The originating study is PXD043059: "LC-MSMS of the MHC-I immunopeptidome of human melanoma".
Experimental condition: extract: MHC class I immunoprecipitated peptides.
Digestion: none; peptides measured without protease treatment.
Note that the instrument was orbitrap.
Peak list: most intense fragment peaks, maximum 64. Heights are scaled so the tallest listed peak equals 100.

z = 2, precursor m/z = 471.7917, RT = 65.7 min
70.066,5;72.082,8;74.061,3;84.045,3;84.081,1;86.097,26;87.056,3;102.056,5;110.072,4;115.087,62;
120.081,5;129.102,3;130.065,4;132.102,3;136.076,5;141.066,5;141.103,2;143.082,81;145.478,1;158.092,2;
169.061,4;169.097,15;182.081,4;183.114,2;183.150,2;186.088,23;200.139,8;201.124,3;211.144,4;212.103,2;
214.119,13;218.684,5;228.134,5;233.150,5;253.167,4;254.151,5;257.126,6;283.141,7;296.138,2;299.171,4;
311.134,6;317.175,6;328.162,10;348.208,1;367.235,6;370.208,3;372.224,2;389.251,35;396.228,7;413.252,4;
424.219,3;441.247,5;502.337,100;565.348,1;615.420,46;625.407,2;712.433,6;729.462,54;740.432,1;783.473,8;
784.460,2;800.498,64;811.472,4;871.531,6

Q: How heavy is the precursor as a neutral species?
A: 941.569 Da, from (m/z − 1.00728) × 2.

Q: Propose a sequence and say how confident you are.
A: AAANIIRTL - almost certain

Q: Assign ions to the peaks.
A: [(132.102, "y1"), (233.150, "y2"), (389.251, "y3"), (502.337, "y4"), (615.420, "y5"), (729.462, "y6"), (800.498, "y7"), (871.531, "y8"), (143.082, "b2"), (214.119, "b3"), (328.162, "b4"), (441.247, "b5"), (811.472, "b8"), (372.224, "y3-NH3"), (712.433, "y6-NH3"), (783.473, "y7-NH3"), (311.134, "b4-NH3"), (424.219, "b5-NH3"), (115.087, "a2"), (413.252, "a5"), (158.092, "internal AN-CO"), (186.088, "internal AN"), (200.139, "internal NI-CO"), (228.134, "internal NI"), (257.126, "internal AAN"), (299.171, "internal ANI"), (370.208, "internal AANI"), (74.061, "Imm-T"), (86.097, "Imm-L/I"), (87.056, "Imm-N")]